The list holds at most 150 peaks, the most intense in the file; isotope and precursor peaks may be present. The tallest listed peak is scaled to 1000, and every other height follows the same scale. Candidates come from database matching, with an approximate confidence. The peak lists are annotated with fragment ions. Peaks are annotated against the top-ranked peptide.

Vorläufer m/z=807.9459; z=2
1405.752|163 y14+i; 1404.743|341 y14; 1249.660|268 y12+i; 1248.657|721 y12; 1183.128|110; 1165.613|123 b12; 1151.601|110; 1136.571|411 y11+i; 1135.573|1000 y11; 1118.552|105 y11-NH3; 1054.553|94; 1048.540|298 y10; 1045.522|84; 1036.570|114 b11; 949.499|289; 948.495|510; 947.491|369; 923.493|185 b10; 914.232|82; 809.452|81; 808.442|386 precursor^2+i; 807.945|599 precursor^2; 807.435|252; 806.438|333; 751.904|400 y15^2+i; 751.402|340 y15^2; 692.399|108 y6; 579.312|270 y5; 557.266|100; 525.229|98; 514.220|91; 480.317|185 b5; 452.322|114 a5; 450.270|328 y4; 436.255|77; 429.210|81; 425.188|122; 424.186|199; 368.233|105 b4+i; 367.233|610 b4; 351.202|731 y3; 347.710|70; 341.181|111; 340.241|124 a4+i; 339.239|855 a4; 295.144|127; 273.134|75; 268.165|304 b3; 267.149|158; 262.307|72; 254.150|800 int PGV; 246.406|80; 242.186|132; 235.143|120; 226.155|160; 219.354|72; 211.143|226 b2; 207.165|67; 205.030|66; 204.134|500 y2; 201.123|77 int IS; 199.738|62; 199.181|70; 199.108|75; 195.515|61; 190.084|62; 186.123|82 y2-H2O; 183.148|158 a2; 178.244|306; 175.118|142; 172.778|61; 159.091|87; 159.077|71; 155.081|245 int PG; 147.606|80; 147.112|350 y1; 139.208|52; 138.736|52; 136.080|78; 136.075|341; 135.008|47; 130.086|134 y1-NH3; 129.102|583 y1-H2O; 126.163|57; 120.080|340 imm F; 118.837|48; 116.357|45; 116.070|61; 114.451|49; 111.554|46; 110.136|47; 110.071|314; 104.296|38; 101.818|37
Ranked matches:
* LPGVISNQGGIEVFGK (0.99)
Modifications: none; Molecular formula: C73H119N19O22; Monoisotopic mass: 1613.8777 Da; Bond coverage: 12 of 15; Measured neutral mass: 1613.877 Da; Residues the ladder does not order: N7-G10

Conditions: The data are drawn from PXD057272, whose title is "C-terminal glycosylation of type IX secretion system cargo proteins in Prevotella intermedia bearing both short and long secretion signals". The sample originates from Prevotella intermedia ATCC 25611 = DSM 20706. Digest: trypsin. The instrument in this experiment was Orbitrap Fusion Lumos; ions were fragmented by HCD.